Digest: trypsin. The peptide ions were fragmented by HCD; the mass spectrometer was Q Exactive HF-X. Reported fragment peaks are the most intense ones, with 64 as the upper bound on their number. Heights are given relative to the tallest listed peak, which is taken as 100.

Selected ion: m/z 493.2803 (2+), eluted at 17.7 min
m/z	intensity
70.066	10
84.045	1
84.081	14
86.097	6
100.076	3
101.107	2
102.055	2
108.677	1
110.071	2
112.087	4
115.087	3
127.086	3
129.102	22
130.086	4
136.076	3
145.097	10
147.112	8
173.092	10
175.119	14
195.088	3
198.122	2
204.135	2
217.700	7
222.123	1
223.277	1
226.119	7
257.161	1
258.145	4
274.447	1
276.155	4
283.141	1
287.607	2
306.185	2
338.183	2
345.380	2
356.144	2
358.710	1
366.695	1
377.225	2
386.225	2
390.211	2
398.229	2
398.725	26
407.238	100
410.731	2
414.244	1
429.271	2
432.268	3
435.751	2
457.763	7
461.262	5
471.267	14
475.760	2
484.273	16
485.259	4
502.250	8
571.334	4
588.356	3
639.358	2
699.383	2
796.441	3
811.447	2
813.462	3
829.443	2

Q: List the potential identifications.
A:
1. ATPQGVTRR [99%]

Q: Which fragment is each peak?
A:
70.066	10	imm P
84.045	1	imm Q-NH3
84.081	14	none
86.097	6	none
100.076	3	none
101.107	2	none
102.055	2	none
108.677	1	none
110.071	2	none
112.087	4	imm R-NH3
115.087	3	none
127.086	3	none
129.102	22	none
130.086	4	none
136.076	3	none
145.097	10	a2
147.112	8	none
173.092	10	b2
175.119	14	y1
195.088	3	none
198.122	2	internal-PQ-CO
204.135	2	none
217.700	7	none
222.123	1	none
223.277	1	none
226.119	7	internal-PQ
257.161	1	y4-H2O(2+)
258.145	4	internal-GVT
274.447	1	none
276.155	4	none
283.141	1	internal-PQG
287.607	2	none
306.185	2	none
338.183	2	none
345.380	2	none
356.144	2	none
358.710	1	y6(2+)
366.695	1	none
377.225	2	none
386.225	2	none
390.211	2	none
398.229	2	y7-H2O(2+)
398.725	26	y7-NH3(2+)
407.238	100	y7(2+)
410.731	2	none
414.244	1	internal-GVTR
429.271	2	none
432.268	3	y3
435.751	2	none
457.763	7	y8(2+)
461.262	5	none
471.267	14	none
475.760	2	none
484.273	16	p-H2O(2+)
485.259	4	none
502.250	8	none
571.334	4	y5-NH3
588.356	3	y5
639.358	2	internal-PQGVTR
699.383	2	y6-NH3
796.441	3	y7-NH3
811.447	2	b8
813.462	3	y7
829.443	2	none

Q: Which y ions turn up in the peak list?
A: y1, y3, y5, y6, y7 and y8.

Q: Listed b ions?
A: b2 and b8.

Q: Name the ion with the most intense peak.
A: It is y7(2+) at m/z 407.238: the last 7 residues (PQGVTRR), charge 2+.

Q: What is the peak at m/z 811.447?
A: m/z 811.447 is identified as b8, representing the first 8 residues (ATPQGVTR), charge 1+.